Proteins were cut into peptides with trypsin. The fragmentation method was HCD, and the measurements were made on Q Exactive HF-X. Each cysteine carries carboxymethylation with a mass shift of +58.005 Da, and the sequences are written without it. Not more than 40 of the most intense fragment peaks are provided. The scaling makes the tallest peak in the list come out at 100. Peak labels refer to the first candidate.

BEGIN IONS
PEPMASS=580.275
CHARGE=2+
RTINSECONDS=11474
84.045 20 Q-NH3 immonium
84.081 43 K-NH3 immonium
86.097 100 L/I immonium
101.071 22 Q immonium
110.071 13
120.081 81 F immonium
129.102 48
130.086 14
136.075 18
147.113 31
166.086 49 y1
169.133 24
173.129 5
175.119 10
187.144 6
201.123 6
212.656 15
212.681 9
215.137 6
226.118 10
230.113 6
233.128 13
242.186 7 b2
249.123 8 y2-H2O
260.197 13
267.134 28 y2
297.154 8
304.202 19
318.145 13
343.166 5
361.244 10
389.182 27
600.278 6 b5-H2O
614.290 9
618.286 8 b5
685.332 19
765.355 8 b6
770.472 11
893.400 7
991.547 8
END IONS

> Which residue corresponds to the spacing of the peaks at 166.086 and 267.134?
The residue matching the gap of 101.048 is threonine (T), residue mass 101.048.

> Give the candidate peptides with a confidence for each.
{"KLCQSFQTF": "confident"}

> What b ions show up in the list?
b2, b5 and b6.

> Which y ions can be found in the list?
y1 and y2.

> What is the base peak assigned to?
The peak at m/z 86.097 is assigned to L/I immonium, which represents the immonium ion of leucine or isoleucine.